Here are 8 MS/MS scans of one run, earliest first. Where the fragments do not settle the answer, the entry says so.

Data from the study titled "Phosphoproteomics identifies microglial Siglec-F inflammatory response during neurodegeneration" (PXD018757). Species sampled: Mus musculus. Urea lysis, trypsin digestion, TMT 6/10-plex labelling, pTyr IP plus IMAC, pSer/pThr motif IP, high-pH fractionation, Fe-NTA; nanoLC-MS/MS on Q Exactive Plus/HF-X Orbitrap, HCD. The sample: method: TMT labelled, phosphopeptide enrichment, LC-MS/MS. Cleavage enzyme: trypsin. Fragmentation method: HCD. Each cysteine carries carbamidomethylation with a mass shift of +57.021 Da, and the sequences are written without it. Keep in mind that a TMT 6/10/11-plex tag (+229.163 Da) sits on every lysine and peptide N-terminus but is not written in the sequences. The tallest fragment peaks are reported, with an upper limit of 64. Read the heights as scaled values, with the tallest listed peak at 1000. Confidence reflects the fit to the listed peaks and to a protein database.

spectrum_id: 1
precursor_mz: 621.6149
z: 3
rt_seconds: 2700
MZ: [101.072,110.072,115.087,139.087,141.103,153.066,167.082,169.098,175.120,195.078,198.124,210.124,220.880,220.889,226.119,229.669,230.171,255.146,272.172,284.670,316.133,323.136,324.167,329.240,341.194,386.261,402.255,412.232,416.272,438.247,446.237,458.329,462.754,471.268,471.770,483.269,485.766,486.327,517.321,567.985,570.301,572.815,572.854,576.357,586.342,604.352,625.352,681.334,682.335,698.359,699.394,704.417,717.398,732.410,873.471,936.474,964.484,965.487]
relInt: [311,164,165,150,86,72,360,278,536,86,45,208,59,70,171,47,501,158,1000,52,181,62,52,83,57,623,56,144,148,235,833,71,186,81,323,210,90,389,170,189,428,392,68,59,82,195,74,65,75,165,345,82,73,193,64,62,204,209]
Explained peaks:
mz,ion
101.07,immonium Q
175.12,y1
230.17,whole tag
255.15,y2-17
272.17,y2
329.24,b1
341.19,y3-98
412.23,y4-98
416.27,b2
483.27,y5-98
517.32,b3
570.30,y6-98
576.36,a4
586.34,b4-18
604.35,b4
698.36,y7-98
704.42,a5
732.41,b5
Ranking:
  VSTSQAS[Phospho]PQSAAS[Phospho]PR	99%
Monoisotopic mass: 1861.8175 Da | Protein match: RB1-inducible coiled-coil protein 1 (Rb1cc1, Q9ESK9)

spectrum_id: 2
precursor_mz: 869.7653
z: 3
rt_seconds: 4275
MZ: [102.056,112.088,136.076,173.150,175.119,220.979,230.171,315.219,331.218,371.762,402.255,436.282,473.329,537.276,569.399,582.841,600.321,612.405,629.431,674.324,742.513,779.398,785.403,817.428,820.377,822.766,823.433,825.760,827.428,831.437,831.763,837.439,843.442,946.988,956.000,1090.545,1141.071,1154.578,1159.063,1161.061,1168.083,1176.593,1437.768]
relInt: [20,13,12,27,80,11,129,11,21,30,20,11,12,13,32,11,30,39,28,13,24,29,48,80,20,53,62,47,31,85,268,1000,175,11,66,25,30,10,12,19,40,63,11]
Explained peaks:
mz,ion
102.06,immonium E
112.09,immonium R-17
136.08,immonium Y
175.12,y1
230.17,whole tag
315.22,y3^2
331.22,b1
371.76,y4^2
402.26,b2
436.28,y5^2
537.28,b8-98^2
600.32,b4-98
612.41,y3-17
629.43,y3
742.51,y4
946.99,y14-17^2
Ranking:
  TAS[Phospho]ETRSEGSEYEEIPKR	40%
  TASETRS[Phospho]EGSEYEEIPKR	25%
  TASET[Phospho]RSEGSEYEEIPKR	20%
  something else	15%
Positional isomers that this scan does not fully resolve.
Protein match: Protein PRRC2A (Prrc2a, Q7TSC1)

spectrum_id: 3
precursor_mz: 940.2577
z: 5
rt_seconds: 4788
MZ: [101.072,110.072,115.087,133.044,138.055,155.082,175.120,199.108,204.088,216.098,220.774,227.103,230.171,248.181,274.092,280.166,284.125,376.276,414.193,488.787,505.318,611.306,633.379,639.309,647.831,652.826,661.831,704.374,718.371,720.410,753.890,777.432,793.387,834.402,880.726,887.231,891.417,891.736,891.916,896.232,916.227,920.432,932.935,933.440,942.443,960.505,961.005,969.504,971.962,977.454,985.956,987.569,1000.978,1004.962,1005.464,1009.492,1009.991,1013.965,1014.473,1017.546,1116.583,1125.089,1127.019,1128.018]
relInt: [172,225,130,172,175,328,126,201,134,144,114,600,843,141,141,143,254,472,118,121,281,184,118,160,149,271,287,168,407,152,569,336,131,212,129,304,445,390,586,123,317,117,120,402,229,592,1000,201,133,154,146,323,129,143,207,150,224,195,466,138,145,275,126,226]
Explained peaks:
mz,ion
101.07,immonium Q
110.07,immonium H
133.04,immonium C(cam)
230.17,whole tag
284.13,int(GPE)
376.28,y1
414.19,int(PCR)
505.32,y2
611.31,b8^2
633.38,y3
639.31,int(PCRPQ)
652.83,b9-18^2
661.83,b9^2
718.37,b10^2
720.41,y4
753.89,b11^2
777.43,y5
891.42,b13^2
891.92,b13^2 13C
932.94,b14-18^2
960.51,y15-98^2
961.01,y15-98^2 13C
987.57,y7
1000.98,y15-17^2
1004.96,b16-18^2
1005.46,b16-17^2
1009.49,y15^2
1009.99,y15^2 13C
1013.97,b16^2
1014.47,b16^2 13C
1127.02,b18^2
Ranking:
  QRPHESPCTLACDTSGPEVSQIPCRPQPQS[Phospho]PLGSQEK	75%
  QRPHESPCTLACDTSGPEVS[Phospho]QIPCRPQPQSPLGSQEK	5%
  QRPHESPCTLACDT[Phospho]SGPEVSQIPCRPQPQSPLGSQEK	5%
Positional isomers that this scan does not fully resolve.
Protein match: BTB/POZ domain-containing protein 8 (Btbd8, D3YUB6)

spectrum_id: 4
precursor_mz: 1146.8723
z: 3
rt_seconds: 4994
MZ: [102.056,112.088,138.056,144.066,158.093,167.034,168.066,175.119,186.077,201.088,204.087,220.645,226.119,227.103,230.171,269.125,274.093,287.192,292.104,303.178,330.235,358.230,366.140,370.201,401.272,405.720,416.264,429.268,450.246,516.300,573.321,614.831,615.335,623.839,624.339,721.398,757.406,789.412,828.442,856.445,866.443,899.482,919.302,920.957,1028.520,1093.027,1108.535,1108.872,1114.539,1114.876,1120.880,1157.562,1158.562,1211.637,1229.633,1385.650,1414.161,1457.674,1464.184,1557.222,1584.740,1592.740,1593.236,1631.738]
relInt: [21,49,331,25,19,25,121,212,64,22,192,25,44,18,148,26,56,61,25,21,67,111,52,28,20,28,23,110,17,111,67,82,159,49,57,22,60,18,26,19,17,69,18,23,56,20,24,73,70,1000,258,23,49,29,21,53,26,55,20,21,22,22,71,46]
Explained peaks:
mz,ion
102.06,immonium E
112.09,immonium R-17
158.09,y1-17
175.12,y1
226.12,int(AGP)
230.17,whole tag
287.19,b1
303.18,y2
330.24,a2
358.23,b2
401.27,a3
416.26,y3
429.27,b3
516.30,b4
573.32,b5
614.83,y11-18^2
623.84,y11^2
624.34,y11^2 13C
721.40,y6
757.41,b7
828.44,b8
899.48,b9
920.96,y18-17^2
1028.52,b10
1157.56,b11
1229.63,y11-17
Ranking:
  GAASGPSAAEEAGS[Phospho]EEAGPAGEPRGSQASFLQR	70%
  GAASGPSAAEEAGSEEAGPAGEPRGS[Phospho]QASFLQR	15%
Positional isomers that this scan does not fully resolve.
Protein match: Potassium/sodium hyperpolarization-activated cyclic nucleotide-gated channel 2 (Hcn2, O88703)

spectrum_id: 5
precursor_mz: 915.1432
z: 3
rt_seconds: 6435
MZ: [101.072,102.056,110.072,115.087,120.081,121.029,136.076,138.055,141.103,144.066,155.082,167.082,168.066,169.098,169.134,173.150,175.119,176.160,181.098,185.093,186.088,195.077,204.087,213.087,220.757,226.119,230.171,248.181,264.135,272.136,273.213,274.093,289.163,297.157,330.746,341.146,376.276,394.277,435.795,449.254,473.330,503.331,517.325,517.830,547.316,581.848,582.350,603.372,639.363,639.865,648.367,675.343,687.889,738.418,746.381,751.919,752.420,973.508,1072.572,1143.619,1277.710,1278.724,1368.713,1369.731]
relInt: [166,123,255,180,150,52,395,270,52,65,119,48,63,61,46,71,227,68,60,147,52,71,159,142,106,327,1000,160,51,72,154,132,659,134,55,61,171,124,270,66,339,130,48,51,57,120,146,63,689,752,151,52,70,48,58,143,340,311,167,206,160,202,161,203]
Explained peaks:
mz,ion
101.07,immonium Q
102.06,immonium E
136.08,immonium Y
175.12,y1
230.17,whole tag
272.14,y2-17
289.16,y2
297.16,int(PQA)
341.15,int(DPQ)
394.28,b3^2
435.80,b4-98^2
517.33,b5-98^2
517.83,b5-98^2 13C
581.85,b6-98^2
582.35,b6-98^2 13C
639.36,b7-98^2
639.87,b7-98^2 13C
675.34,y6
687.89,b8-98^2
746.38,y7
751.92,b9-98^2
973.51,y10
1072.57,y11
1143.62,y12
1277.71,b7-98
1278.72,b7-98 13C
Ranking:
  KTVT[Phospho]YEDPQAVGGLASALDNR	95%
Monoisotopic mass: 2742.3995 Da | Protein match: TOM1-like protein 2 (Tom1l2, Q5SRX1)

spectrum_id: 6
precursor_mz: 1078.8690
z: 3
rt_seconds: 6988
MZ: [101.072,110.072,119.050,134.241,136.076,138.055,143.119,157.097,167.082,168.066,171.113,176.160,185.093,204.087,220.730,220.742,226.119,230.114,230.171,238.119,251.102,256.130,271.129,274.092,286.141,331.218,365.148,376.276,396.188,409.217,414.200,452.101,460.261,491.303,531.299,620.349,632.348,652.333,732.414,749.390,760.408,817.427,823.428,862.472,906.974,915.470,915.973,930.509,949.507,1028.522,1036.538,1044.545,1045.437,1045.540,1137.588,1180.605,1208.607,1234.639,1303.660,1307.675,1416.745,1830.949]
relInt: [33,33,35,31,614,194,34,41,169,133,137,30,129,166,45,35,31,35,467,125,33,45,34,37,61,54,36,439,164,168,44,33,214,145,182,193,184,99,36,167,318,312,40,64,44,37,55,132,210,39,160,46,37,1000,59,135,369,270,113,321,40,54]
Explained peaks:
mz,ion
101.07,immonium Q
136.08,immonium Y
143.12,int(GL-28)
157.10,int(PS-28)
167.08,int(PS-18)
171.11,int(GL)
185.09,int(PS)
230.11,int(TQ)
230.17,whole tag
238.12,int(PSA-18)
256.13,int(PSA)
286.14,int(GLD)
331.22,b1
376.28,y1
414.20,int(QGLD)
460.26,b2
491.30,y2
531.30,b3
620.35,y3
632.35,b4
652.33,y10-98^2
732.41,a5
749.39,y4
760.41,b5
817.43,b6
823.43,y14-98^2
862.47,y5
915.47,y16-98^2
915.97,y16-98^2 13C
930.51,b7
949.51,y6
1036.54,y7
1045.54,b8
1137.59,y8
1180.61,a9
1208.61,b9
1234.64,y9
1303.66,y10-98
1307.68,b10
1416.75,y11-98
Ranking:
  TEATQGLDYVPSAGTIS[Phospho]PTSSLEEDK	99%
Monoisotopic mass: 3233.5634 Da | Protein match: Microtubule-associated protein 1A (Map1a, Q9QYR6)

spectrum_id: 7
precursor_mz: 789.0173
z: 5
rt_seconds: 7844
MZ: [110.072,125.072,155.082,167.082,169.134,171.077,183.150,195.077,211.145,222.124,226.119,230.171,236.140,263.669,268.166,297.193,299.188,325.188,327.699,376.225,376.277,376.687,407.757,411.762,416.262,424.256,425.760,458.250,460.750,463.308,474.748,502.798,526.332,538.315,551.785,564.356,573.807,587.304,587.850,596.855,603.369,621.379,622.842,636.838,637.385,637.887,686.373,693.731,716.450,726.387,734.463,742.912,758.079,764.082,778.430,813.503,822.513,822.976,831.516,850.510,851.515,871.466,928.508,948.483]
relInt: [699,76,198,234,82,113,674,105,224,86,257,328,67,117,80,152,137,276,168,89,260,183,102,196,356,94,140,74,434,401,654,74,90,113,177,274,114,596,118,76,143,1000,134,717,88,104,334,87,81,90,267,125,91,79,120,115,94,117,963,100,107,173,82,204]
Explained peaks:
mz,ion
110.07,immonium H
155.08,int(GP)
183.15,int(LP-28)
211.15,int(LP)
226.12,int(AGP)
230.17,whole tag
263.67,b3-98^2
268.17,int(PLG)
299.19,b4-98^2
325.19,int(AGPV)
327.70,b5-98^2
376.23,b6-98^2
376.28,y1
376.69,b5^2
416.26,y6^2
424.26,int(PGAVV)
425.76,b7-98^2
463.31,y2
474.75,b7^2
502.80,b9-98^2
526.33,b3-98
538.32,b10-98^2
551.79,b9^2
564.36,y3
587.30,b10^2
587.85,b11-98^2
603.37,y4-18
621.38,y4
636.84,b11^2
637.39,b12-98^2
637.89,b12-98^2 13C
686.37,b12^2
716.45,y5-18
734.46,y5
742.91,b13^2
778.43,b14^2
813.50,y6-18
831.52,y6
850.51,b7-98
851.52,b7-98 13C
871.47,b16^2
948.48,b7
Ranking:
  RAS[Phospho]AGPVPGAVVIAEGLHPSLPSPTGNST[Phospho]PLGTSK	40%
  RAS[Phospho]AGPVPGAVVIAEGLHPSLPS[Phospho]PTGNSTPLGTSK	30%
  RAS[Phospho]AGPVPGAVVIAEGLHPS[Phospho]LPSPTGNSTPLGTSK	15%
  RAS[Phospho]AGPVPGAVVIAEGLHPSLPSPTGNS[Phospho]TPLGTSK	10%
Positional isomers that this scan does not fully resolve.
Protein match: TBC1 domain family member 10B (Tbc1d10b, Q8BHL3)

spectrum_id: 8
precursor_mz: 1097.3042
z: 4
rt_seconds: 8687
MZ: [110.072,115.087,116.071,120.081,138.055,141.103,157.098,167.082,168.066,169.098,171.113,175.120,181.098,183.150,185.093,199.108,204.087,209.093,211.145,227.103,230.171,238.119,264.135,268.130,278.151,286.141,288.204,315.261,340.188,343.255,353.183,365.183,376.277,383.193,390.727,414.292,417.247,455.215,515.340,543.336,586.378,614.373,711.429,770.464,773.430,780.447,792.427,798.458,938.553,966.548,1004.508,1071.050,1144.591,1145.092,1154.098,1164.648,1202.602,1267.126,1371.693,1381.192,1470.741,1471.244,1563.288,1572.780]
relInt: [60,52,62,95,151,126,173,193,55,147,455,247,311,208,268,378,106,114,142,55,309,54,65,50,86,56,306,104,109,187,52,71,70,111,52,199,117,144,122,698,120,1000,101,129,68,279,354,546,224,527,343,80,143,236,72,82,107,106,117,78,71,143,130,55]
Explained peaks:
mz,ion
120.08,immonium F
141.10,int(AP-28)
157.10,int(PS-28)
167.08,int(PS-18)
169.10,int(AP)
171.11,int(GL)
175.12,y1
181.10,int(PT-18)
183.15,int(PL-28)
185.09,int(PS)
199.11,int(PT)
211.15,int(PL)
230.17,whole tag
268.13,int(TPS-18)
286.14,int(TPS)
288.20,y2
315.26,a1
340.19,int(PLE)
343.26,b1
353.18,int(APSP)
383.19,int(PTPS)
414.29,b2
417.25,y3
455.22,int(PLED)
515.34,a3
543.34,b3
586.38,a4
614.37,b4
711.43,b5
770.46,a6
780.45,b6-18
792.43,y6
798.46,b6
938.55,a8
966.55,b8
1004.51,y8
1071.05,y20-98^2
1144.59,y21-98^2
1145.09,y21-98^2 13C
1164.65,b10
1371.69,y25-98^2
1470.74,y27-98^2
1471.24,y27-98^2 13C
Ranking:
  LAEAPSPAPTPSPTPLEDFGLQTSASPGRLS[Phospho]PDFVEELR	55%
  LAEAPSPAPTPSPTPLEDFGLQTSAS[Phospho]PGRLSPDFVEELR	20%
  LAEAPSPAPTPSPTPLEDFGLQTS[Phospho]ASPGRLSPDFVEELR	5%
  LAEAPSPAPTPSPTPLEDFGLQT[Phospho]SASPGRLSPDFVEELR	5%
Positional isomers that this scan does not fully resolve.